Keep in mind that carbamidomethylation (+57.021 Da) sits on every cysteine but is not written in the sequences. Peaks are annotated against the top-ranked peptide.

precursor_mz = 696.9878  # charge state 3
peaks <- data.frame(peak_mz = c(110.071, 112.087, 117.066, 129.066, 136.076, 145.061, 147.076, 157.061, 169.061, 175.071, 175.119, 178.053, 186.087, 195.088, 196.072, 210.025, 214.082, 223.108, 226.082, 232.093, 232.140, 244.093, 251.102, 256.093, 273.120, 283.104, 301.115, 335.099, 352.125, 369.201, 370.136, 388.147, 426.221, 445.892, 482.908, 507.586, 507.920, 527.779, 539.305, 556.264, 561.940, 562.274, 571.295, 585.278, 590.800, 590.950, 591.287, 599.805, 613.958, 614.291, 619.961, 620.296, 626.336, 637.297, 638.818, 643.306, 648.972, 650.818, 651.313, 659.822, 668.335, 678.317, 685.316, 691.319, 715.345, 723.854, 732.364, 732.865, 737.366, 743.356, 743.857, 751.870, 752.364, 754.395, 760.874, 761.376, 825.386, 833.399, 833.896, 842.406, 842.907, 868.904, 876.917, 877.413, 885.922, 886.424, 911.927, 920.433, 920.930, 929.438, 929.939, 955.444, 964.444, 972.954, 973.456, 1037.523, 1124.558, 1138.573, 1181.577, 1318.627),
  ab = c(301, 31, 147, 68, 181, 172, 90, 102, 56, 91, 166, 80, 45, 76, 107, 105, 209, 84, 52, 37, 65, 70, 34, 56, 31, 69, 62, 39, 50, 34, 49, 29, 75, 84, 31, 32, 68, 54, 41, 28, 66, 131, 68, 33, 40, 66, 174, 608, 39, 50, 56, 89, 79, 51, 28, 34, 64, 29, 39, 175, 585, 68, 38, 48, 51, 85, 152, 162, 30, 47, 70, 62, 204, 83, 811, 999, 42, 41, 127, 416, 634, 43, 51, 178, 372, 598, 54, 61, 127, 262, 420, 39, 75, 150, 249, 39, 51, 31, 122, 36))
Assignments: 110.07 [H immonium]; 112.09 [R-NH3 immonium]; 117.07 [a2]; 136.08 [Y immonium]; 145.06 [b2]; 147.08 [SS-CO internal]; 157.06 [SS-H2O internal]; 175.07 [SS internal]; 175.12 [y1]; 186.09 [GQ internal]; 195.09 [HG internal]; 214.08 [b3-H2O]; 223.11 [SY-CO internal]; 232.09 [b3]; 232.14 [y2]; 251.10 [SY internal]; 301.12 [b4-H2O]; 369.20 [y3]; 388.15 [b5-H2O]; 426.22 [y4]; 527.78 [y10^2]; 539.31 [y5]; 571.30 [y11^2]; 590.80 [y12-H2O^2]; 591.29 [y12-NH3^2]; 599.81 [y12^2]; 619.96 [y18^3]; 620.30 [y18^3 13C]; 626.34 [y6]; 648.97 [y19^3]; 659.82 [y13-NH3^2]; 668.34 [y13^2]; 691.32 [precursor-NH3^3]; 723.85 [y14-NH3^2]; 732.36 [y14^2]; 732.87 [y14^2 13C]; 737.37 [y7-NH3]; 751.87 [y15-H2O^2]; 752.36 [y15-NH3^2]; 754.40 [y7]; 760.87 [y15^2]; 761.38 [y15^2 13C]; 833.40 [y16-H2O^2]; 833.90 [y16-NH3^2]; 842.41 [y16^2]; 842.91 [y16^2 13C]; 876.92 [y17-H2O^2]; 877.41 [y17-NH3^2]; 885.92 [y17^2]; 886.42 [y17^2 13C]; 920.43 [y18-H2O^2]; 920.93 [y18-NH3^2]; 929.44 [y18^2]; 929.94 [y18^2 13C]; 964.44 [y19-NH3^2]; 972.95 [y19^2]; 973.46 [y19^2 13C]; 1037.52 [y10-NH3]; 1124.56 [y11-NH3]; 1181.58 [y12-NH3]; 1318.63 [y13-NH3]
Call: GSSSSYGQHGSGSRQSLGHGR - 99%
Molecular formula: C82H129N33O32 | Calculated mass: 2087.9481 Da | Matched intensity: 83% | Source protein: Hornerin (HRNR, Q86YZ3) | Cleavage: one end was not made by the enzyme | Order taken from the database: G1-S2, G12-R14

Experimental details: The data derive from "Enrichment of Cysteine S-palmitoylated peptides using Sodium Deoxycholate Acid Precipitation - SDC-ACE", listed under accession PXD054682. The study's record names Acyrthosiphon pisum and Mus musculus. Conditions of this sample: material: tissue membrane protein fraction (pooled TMT mix of six tissues); tmt channels: kidney, heart, brain, liver, brown adipose tissue, white adipose tissue (2 replicates each), tissue mixture; extract: SDC-ACE enriched de-palmitoylated peptides; method: TMTpro labelling, high pH RP fractionation, Orbitrap Exploris 480, HCD; fraction: high pH fraction 02. Proteins were cut into peptides with trypsin. These are HCD spectra.